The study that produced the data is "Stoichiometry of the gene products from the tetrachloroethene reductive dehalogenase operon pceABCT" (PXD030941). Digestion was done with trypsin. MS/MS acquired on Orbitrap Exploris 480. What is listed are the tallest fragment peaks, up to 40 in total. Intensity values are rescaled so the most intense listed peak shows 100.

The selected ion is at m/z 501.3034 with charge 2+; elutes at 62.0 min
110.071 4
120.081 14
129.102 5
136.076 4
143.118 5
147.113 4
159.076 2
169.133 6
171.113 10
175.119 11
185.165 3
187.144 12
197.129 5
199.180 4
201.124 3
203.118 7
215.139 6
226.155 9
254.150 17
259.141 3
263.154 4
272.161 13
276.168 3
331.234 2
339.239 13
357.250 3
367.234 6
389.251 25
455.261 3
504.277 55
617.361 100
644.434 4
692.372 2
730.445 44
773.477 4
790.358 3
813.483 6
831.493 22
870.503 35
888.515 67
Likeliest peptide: LGTLIDLTR
Reliability: 0.99
Alternative assignments: none found
PTMs: none
Error: +0.6 ppm
Explained intensity: 82%
Bond coverage: 8 of 8
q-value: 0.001
Order not shown by the fragments: none
Matched peaks:
m/z 143.118: a2
m/z 159.076: int(GT)
m/z 171.113: b2
m/z 175.119: y1
m/z 187.144: int(TL-CO)
m/z 197.129: int(TL-H2O)
m/z 215.139: int(TL)
m/z 254.150: b3-H2O
m/z 259.141: y2-NH3
m/z 272.161: b3
m/z 276.168: y2
m/z 367.234: b4-H2O
m/z 389.251: y3
m/z 504.277: y4
m/z 617.361: y5
m/z 730.445: y6
m/z 813.483: y7-H2O
m/z 831.493: y7
m/z 870.503: y8-H2O
m/z 888.515: y8